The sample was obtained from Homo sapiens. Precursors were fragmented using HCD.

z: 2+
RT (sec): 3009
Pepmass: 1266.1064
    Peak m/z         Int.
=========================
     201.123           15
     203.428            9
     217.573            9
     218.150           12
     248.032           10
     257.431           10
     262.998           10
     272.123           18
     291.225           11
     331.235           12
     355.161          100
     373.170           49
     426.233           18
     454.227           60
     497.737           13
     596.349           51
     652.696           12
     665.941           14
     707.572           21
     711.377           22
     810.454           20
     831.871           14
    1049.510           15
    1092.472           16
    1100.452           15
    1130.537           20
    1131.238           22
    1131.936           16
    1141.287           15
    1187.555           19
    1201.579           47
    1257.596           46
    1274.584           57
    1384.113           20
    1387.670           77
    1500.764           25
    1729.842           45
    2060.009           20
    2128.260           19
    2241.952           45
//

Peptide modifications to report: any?
No, nothing to report.

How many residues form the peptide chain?
Number of residues: 24.

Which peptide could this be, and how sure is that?
GDVTVTNDGATILSMMDVDHQIAK - 0.99

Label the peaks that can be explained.
201.12 = y2-NH3, 218.15 = y2, 272.12 = b3, 331.24 = y3, 355.16 = b4-H2O, 373.17 = b4, 454.23 = b5-H2O, 596.35 = y5, 711.38 = y6, 810.45 = y7, 1092.47 = b21-NH3(2+), 1130.54 = y21(2+), 1187.56 = y10, 1257.60 = precursor-NH3(2+), 1274.58 = y11, 1387.67 = y12, 1500.76 = y13, 1729.84 = y16, 2060.01 = y19

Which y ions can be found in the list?
y2, y3, y5, y6, y7, y10, y11, y12, y13, y16, y19 and y21.

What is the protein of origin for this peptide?
T-complex protein 1 subunit epsilon (CCT5, P48643), residues 66 to 89.

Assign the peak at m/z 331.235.
At m/z 331.235: y3, corresponding to the last 3 residues (IAK), charge 1+.